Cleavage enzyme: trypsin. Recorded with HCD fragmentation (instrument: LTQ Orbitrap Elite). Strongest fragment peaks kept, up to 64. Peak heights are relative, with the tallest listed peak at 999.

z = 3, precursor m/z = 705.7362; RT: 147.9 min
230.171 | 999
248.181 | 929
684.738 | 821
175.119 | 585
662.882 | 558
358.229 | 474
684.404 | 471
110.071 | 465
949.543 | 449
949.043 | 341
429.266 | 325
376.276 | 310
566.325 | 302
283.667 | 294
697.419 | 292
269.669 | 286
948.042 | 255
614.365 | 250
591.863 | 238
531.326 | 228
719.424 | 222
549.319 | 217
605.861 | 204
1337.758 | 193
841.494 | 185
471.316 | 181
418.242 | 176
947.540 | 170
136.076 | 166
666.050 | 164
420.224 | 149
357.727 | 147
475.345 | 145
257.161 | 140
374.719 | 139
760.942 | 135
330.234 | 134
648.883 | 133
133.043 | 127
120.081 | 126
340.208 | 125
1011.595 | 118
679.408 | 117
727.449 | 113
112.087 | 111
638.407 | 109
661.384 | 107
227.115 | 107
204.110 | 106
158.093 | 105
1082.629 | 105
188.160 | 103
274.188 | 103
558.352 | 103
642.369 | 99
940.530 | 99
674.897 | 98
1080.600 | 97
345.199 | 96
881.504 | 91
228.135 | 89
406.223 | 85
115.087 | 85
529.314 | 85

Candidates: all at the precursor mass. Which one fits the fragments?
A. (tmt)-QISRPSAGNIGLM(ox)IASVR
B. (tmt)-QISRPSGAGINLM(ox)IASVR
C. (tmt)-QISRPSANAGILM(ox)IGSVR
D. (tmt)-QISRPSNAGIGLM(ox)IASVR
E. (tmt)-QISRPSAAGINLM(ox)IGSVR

E, that is, (tmt)-QISRPSAAGINLM(ox)IGSVR. Matched b and y ions stand at 6 for A, 6 for B, 10 for C, 6 for D and 12 for E.

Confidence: almost certain, 99%
Marked peaks: 112.087 imm(R-NH3) | 158.093 y1-NH3 | 175.119 y1 | 230.171 cleaved tag | 257.161 y2-NH3 | 274.188 y2 | 330.234 a1 | 357.727 b4 2+ | 358.229 b1 | 418.242 y4 | 471.316 b2 | 531.326 y5 | 549.319 b9 2+ | 558.352 b3 | 605.861 b10 2+ | 614.365 y6-CH4SO | 662.882 b11 2+ | 684.404 prec-CH4SO 3+ | 684.738 prec-CH4SO 3+ M+1 | 697.419 b4-NH3 | 719.424 b12 2+ | 727.449 y7-CH4SO | 841.494 y8-CH4SO | 881.504 b6-NH3 | 1011.595 y10-CH4SO | 1080.600 b9-NH3 | 1082.629 y11-CH4SO | 1337.758 y14-CH4SO